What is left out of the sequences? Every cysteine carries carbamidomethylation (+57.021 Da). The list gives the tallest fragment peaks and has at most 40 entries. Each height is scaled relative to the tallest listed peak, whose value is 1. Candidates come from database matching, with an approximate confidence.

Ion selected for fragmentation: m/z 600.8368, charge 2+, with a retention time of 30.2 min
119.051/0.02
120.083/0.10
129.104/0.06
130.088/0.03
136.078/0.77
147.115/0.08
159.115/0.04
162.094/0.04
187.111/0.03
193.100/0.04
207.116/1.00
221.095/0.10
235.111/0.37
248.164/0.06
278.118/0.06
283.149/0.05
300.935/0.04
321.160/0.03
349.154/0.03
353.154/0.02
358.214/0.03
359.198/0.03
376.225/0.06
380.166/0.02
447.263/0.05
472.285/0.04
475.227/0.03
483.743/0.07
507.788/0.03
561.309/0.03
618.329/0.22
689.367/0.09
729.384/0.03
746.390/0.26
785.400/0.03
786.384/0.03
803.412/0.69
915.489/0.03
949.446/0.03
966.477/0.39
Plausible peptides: {"SVVAEKDPIDK": "fairly confident, 90%"}
Mods: none; Formula: C52H89N13O19; Precursor error: +16.0 ppm; Backbone bonds with an ion: 5 of 10; Protein match: SpaA-like prealbumin fold domain-containing protein (CNY62_07365, A0A291BY77); Position in protein: 144-154; Stretches of unproven order: S1-V2, A4-E5, K6-D7, P8-D10
Peak labels:
147.115	y1
472.285	y4
358.214	y6^2
915.489	y8
507.788	y9^2
187.111	b2
729.384	b7
129.104	y1-H2O
130.088	y1-NH3
159.115	a2
Likely co-fragmented peptide: SFYGGAGNAQTK, charge 2, m/z 600.80; its peaks: b2 235.111, y2 248.164, y3 376.225, y4 447.263, y5 561.309, y6 618.329, y7 689.367, y8 746.390, y9 803.412, y10 966.477

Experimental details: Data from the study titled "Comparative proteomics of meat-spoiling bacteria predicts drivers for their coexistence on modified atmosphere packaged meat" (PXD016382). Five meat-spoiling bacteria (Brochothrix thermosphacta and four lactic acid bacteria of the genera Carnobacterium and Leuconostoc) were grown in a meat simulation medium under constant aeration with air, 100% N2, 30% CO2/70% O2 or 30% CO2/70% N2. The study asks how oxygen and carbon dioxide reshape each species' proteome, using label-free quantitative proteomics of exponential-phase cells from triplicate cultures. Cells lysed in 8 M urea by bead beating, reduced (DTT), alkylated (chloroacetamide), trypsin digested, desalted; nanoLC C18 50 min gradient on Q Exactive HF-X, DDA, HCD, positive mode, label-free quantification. Experimental condition: material: bacterial cells; medium: meat simulation medium; time: exponential growth phase. The proteins were cleaved with trypsin. The instrument in this experiment was Q Exactive HF-X; ions were fragmented by HCD.